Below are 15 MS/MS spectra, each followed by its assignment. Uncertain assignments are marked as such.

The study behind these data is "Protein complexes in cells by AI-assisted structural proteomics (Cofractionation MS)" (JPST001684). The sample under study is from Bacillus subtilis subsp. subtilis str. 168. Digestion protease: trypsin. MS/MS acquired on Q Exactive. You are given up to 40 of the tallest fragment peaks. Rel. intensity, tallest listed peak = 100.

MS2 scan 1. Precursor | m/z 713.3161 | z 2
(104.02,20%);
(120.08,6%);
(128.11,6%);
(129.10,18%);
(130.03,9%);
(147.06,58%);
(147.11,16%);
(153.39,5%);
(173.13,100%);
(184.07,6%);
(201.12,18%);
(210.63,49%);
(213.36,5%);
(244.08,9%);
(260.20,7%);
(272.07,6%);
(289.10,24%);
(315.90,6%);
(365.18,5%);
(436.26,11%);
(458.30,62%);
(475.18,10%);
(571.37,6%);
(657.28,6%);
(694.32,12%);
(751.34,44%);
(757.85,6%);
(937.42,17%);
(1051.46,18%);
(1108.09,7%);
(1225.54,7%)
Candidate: TVC[+71.0371]NWGGGNTSMK
Match probability: 90%
Source protein: Uncharacterized oxidoreductase YuxG (yuxG, P40747)
Species: Bacillus subtilis
Matched peaks: a(2) 173.13, y(8) 751.34, internal-C[+71.0371]N 289.10, y(10) 1051.46, b(2) 201.12, y(1)-H2O 129.10, y(9) 937.42, y(1) 147.11, y(7) 694.32, b(5)-H2O 657.28, y(3) 365.18

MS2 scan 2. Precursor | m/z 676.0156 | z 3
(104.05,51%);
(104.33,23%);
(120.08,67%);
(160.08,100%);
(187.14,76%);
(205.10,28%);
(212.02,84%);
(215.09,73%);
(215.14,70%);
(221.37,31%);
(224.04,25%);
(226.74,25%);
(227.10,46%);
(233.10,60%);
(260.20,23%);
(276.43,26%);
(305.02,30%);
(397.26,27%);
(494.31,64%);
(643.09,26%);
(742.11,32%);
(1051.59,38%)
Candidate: MTITLNGEDPEALFPHLK
Match probability: 90%
Molecular formula: C91H144N22O28S
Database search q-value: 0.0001
Source protein: Probable tRNA sulfurtransferase (thiI, O34595)
Species: Bacillus subtilis
Matched peaks: internal-TI-CO 187.14, b(2)-H2O 215.09, internal-TI 215.14, immonium F 120.08, y(4) 494.31, b(2) 233.10, immonium M 104.05, internal-PE 227.10, y(9) 1051.59, a(2) 205.10, y(3) 397.26, y(2) 260.20

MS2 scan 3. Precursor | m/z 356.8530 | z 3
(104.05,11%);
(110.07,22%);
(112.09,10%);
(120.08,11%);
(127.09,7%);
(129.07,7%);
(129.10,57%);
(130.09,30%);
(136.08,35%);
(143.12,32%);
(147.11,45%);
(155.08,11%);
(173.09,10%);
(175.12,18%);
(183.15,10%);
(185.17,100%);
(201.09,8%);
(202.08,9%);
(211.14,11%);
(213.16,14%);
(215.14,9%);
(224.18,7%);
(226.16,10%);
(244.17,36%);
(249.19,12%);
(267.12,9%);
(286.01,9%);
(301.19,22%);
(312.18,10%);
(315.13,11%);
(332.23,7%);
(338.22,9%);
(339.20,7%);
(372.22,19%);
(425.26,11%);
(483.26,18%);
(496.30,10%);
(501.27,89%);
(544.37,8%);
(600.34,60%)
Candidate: LESNEALHR
Match probability: 90%
Molecular formula: C44H73N15O16
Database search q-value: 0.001
Source protein: SacPA operon antiterminator (sacT, P26212)
Species: Bacillus subtilis
Matched peaks: immonium H 110.07, y(1) 175.12, y(3) 425.26, immonium R-NH3 112.09, y(4) 496.30, y(2) 312.18, a(2) 215.14

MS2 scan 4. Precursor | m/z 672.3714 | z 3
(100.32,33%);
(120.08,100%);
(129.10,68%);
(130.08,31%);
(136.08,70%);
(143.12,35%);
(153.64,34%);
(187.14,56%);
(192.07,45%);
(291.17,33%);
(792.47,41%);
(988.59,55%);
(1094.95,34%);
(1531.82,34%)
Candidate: KTLLNMDNPPVFLAVASGK
Match probability: 60%
Matched peaks: immonium F 120.08, y(1)-H2O 129.10, y(10) 988.59, y(8) 792.47, y(3) 291.17, y(1)-NH3 130.08

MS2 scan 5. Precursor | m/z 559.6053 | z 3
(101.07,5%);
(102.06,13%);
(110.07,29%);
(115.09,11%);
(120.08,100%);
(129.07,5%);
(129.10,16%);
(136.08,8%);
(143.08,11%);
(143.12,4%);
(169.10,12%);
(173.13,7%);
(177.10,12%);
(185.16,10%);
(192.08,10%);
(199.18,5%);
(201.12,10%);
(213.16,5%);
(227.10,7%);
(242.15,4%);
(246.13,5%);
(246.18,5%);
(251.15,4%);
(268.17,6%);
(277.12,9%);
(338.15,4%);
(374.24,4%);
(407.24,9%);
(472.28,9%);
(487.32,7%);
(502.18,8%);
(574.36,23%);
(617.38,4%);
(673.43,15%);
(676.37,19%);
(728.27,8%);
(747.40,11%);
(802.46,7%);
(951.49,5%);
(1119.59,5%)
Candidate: AAEDDPEFEVSLQVK
Match probability: 99%
Molecular formula: C73H113N17O28
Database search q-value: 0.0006
Source protein: Uncharacterized protein YpgR (ypgR, P54169)
Species: Bacillus subtilis
Matched peaks: immonium F 120.08, y(5) 574.36, y(1)-H2O 129.10, y(6) 673.43, immonium E 102.06, b(2) 143.08, a(2) 115.09, internal-SL 201.12, internal-EF 277.12, b(5) 502.18, b(7) 728.27, y(7) 802.46, internal-PE 227.10, internal-SL-CO 173.13, y(4) 487.32, immonium Q 101.07, y(2) 246.18, y(3) 374.24, internal-LQ 242.15

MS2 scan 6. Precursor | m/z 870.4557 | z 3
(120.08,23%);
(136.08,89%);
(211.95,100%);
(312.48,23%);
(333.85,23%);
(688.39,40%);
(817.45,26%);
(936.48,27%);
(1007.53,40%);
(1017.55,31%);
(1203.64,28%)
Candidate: SANHIQSVVATIQNESIETVNNIK
Match probability: 60%
Matched peaks: y(6) 688.39, b(10) 1007.53, y(9) 1017.55, b(12)-H2O 1203.64, b(9) 936.48

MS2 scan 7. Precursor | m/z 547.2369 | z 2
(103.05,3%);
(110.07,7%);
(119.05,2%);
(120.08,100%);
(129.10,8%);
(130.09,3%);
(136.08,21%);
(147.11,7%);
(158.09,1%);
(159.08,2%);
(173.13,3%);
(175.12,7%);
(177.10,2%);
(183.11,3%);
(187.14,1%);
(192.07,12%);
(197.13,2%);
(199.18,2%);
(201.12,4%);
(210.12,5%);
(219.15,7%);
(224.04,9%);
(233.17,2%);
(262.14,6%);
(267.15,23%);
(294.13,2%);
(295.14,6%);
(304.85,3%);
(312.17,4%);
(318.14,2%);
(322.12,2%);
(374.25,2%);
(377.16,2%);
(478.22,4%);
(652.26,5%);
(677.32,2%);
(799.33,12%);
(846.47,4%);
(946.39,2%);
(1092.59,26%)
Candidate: FFFC[+71.0371]TDDK
Match probability: 90%
Source protein: Adenine deaminase (adeC, P39761)
Species: Bacillus subtilis
Matched peaks: immonium F 120.08, a(2) 267.15, y(6) 799.33, y(1)-H2O 129.10, y(1) 147.11, y(2) 262.14, b(2) 295.14, y(5) 652.26, y(4) 478.22, y(1)-NH3 130.09, internal-FC[+71.0371] 322.12, y(3) 377.16, internal-FC[+71.0371]-CO 294.13, y(7) 946.39

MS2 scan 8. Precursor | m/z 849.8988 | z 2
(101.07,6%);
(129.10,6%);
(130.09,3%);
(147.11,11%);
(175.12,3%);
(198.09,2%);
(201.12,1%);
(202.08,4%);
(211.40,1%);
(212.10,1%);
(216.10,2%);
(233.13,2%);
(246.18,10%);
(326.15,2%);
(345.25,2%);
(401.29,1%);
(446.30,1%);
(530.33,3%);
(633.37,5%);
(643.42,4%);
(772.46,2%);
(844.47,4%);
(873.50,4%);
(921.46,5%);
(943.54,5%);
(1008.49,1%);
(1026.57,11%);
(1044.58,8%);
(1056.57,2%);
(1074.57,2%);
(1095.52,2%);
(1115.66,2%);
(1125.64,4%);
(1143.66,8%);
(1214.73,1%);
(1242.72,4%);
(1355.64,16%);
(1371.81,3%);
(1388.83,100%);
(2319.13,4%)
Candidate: NTQPYSSPC[+71.0371]AGSIFR
Match probability: 90%
Source protein: UDP-N-acetylenolpyruvoylglucosamine reductase (murB, P18579)
Species: Bacillus subtilis
Matched peaks: y(12) 1355.64, immonium Q 101.07, y(8) 921.46, y(1) 175.12, y(10) 1095.52, b(2) 216.10, b(2)-H2O 198.09, b(3)-H2O 326.15, y(9) 1008.49

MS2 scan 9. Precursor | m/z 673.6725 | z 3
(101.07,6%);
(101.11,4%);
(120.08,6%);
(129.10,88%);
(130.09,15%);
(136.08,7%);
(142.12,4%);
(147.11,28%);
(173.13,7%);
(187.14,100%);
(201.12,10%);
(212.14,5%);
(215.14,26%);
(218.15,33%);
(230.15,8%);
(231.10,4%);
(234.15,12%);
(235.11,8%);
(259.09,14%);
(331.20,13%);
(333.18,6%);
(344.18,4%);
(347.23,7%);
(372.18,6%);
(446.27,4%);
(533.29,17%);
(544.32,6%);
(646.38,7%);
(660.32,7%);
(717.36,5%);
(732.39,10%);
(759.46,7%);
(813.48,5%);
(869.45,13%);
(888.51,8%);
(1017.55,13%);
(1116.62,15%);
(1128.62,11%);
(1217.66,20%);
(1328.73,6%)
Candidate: TIEELSGYGTVHGAAADLSK
Match probability: 90%
Molecular formula: C87H139N23O32
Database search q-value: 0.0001
Source protein: Uncharacterized oxidoreductase YvrD (yvrD, O34782)
Species: Bacillus subtilis
Matched peaks: a(2) 187.14, y(1)-H2O 129.10, y(1) 147.11, b(2) 215.14, y(5) 533.29, y(1)-NH3 130.09, internal-EE 259.09, y(9) 869.45, y(2) 234.15, y(8) 732.39, internal-LS 201.12, internal-LS-CO 173.13, immonium Y 136.08, y(3) 347.23, internal-IEE 372.18, y(15)^2 717.36, b(3) 344.18, internal-EE-CO 231.10, immonium K 101.11

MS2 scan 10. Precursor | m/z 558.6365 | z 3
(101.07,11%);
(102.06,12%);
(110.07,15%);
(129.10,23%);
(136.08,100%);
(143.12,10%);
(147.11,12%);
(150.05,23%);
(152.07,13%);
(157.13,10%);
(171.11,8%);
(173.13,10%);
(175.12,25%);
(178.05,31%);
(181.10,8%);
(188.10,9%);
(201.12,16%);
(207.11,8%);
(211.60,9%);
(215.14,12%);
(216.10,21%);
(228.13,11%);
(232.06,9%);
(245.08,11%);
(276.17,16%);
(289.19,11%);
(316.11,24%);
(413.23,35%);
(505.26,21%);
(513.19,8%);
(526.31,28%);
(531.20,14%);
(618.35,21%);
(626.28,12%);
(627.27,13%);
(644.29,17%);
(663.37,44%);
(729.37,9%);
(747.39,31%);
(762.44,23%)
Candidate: LKEQDLSIELTDAAK
Match probability: 90%
Molecular formula: C72H124N18O27
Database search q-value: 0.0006
Source protein: Negative regulator of genetic competence ClpC/MecB (clpC, P37571)
Species: Bacillus subtilis
Matched peaks: y(7) 747.39, y(1)-H2O 129.10, y(5) 505.26, y(6) 618.35, y(2)-NH3 201.12, y(1) 147.11, immonium E 102.06, y(3) 289.19, immonium Q 101.07, y(7)-H2O 729.37

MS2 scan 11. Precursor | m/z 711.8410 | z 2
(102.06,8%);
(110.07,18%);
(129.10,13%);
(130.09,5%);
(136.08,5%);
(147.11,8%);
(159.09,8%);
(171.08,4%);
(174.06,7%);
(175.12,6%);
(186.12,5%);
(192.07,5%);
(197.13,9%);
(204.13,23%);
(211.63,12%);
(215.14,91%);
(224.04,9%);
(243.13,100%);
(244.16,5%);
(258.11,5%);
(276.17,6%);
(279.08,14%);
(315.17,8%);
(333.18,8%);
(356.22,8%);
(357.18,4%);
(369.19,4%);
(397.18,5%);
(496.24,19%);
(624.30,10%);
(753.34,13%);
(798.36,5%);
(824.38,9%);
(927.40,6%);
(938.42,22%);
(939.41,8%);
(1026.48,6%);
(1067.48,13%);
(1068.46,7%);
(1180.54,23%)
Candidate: LELENAEQYEGK
Match probability: 99%
Molecular formula: C61H95N15O24
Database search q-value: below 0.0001
Source protein: Ferredoxin--NADP reductase 2 (yumC, O05268)
Species: Bacillus subtilis
Matched peaks: b(2) 243.13, a(2) 215.14, y(10) 1180.54, y(2) 204.13, y(8) 938.42, y(4) 496.24, y(9) 1067.48, y(6) 753.34, y(1)-H2O 129.10, y(5) 624.30, y(7) 824.38, y(1) 147.11, y(3) 333.18, y(3)-H2O 315.17, b(3) 356.22, immonium E 102.06, internal-EQ 258.11, y(2)-H2O 186.12, y(1)-NH3 130.09, immonium Y 136.08, internal-LEN 357.18

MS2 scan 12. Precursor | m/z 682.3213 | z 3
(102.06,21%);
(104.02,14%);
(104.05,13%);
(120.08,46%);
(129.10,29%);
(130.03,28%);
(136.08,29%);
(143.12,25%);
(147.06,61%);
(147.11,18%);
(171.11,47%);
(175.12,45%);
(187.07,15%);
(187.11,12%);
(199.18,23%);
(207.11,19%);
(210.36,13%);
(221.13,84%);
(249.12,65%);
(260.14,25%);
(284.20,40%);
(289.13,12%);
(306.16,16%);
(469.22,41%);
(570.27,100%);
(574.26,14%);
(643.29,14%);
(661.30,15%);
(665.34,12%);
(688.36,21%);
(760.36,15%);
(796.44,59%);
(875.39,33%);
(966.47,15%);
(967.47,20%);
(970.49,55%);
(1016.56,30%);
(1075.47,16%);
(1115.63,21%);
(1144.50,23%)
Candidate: KQDAMSVDAEC[+71.0371]ILTYMR
Match probability: 90%
Source protein: Uncharacterized protein YitL (yitL, O06747)
Species: Bacillus subtilis
Matched peaks: y(4) 570.27, y(6) 796.44, y(7) 970.49, b(2)-H2O^2 120.08, y(1) 175.12, y(3) 469.22, b(8) 875.39, immonium Y 136.08, immonium E 102.06, b(10) 1075.47, y(2) 306.16, b(6) 661.30, b(7) 760.36, internal-DA 187.07, b(5) 574.26, b(6)-H2O 643.29, immonium M 104.05, y(2)-NH3 289.13, internal-SV 187.11, y(5)-H2O 665.34

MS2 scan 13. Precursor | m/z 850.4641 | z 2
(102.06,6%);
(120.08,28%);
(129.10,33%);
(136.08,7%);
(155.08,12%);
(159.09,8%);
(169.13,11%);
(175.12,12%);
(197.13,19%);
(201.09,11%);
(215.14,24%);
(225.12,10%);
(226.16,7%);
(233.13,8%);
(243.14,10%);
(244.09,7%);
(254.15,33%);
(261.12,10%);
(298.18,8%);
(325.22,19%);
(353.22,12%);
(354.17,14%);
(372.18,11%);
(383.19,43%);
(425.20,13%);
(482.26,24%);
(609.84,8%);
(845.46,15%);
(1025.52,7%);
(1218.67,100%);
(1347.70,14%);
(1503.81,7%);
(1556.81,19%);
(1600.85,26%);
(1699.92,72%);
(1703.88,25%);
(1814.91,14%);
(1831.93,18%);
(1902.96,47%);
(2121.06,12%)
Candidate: VPGVEPYIC[+71.0371]GVINLR
Match probability: 90%
Source protein: Chemotaxis protein CheW (cheW, P39802)
Species: Bacillus subtilis
Matched peaks: y(10) 1218.67, p 1699.92, internal-PGVE 383.19, b(3) 254.15, y(14) 1600.85, b(5) 482.26, b(2) 197.13, a(4) 325.22, y(7) 845.46, y(11) 1347.70, b(4) 353.22, y(1) 175.12, a(2) 169.13, y(10)^2 609.84, y(13) 1503.81, immonium Y 136.08, a(3) 226.16, immonium E 102.06

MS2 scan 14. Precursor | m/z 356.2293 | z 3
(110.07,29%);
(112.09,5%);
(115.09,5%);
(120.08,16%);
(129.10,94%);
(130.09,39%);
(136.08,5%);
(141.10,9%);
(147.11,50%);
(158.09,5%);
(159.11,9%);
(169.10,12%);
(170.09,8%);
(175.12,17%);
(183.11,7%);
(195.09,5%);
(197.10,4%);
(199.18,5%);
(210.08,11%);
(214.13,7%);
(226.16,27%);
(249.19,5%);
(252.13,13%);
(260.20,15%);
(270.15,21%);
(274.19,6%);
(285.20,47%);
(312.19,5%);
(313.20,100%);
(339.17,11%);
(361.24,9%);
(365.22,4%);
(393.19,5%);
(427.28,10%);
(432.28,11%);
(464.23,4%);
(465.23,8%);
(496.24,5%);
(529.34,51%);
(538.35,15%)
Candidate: RGVPKPATIK
Match probability: 99%
Molecular formula: C48H87N15O12
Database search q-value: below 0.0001
Source protein: HTH-type transcriptional repressor RghR (rghR, O32236)
Species: Bacillus subtilis
Matched peaks: b(3) 313.20, y(1)-H2O 129.10, y(5) 529.34, y(1) 147.11, a(3) 285.20, y(1)-NH3 130.09, internal-PK 226.16, internal-PAT 270.15, y(2) 260.20, b(5) 538.35, internal-PAT-H2O 252.13, internal-PA 169.10, y(4) 432.28, y(8)^2 427.28, internal-PA-CO 141.10, y(3) 361.24, b(2) 214.13, immonium R-NH3 112.09, b(2)-NH3 197.10

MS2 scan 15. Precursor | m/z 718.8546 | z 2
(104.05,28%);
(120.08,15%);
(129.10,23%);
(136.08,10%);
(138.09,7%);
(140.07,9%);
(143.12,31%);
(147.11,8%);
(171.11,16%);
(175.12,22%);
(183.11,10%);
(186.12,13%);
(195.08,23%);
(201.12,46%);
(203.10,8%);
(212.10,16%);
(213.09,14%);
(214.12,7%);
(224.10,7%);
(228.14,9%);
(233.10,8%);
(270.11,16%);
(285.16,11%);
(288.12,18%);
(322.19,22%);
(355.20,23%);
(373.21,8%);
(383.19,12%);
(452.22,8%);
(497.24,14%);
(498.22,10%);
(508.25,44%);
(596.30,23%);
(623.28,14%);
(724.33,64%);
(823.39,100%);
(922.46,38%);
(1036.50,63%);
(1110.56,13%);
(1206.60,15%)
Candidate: ETGLNVVTDGEFR
Match probability: 99%
Molecular formula: C61H97N17O23
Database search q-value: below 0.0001
Source protein: Uncharacterized protein YxjG (yxjG, P42318)
Species: Bacillus subtilis
Matched peaks: y(7) 823.39, y(6) 724.33, y(9) 1036.50, internal-VT 201.12, y(4) 508.25, y(8) 922.46, internal-GL-CO 143.12, b(6)-H2O 596.30, y(2) 322.19, y(1) 175.12, b(3) 288.12, internal-GL 171.11, b(3)-H2O 270.11, y(11) 1206.60, immonium F 120.08, y(5) 623.28, b(2)-H2O 213.09, b(5)-H2O 497.24, internal-NV-CO 186.12, b(4)-H2O 383.19, internal-GLN 285.16, b(5)-NH3 498.22, internal-VT-H2O 183.11, internal-LN 228.14, a(2) 203.10, internal-NV 214.12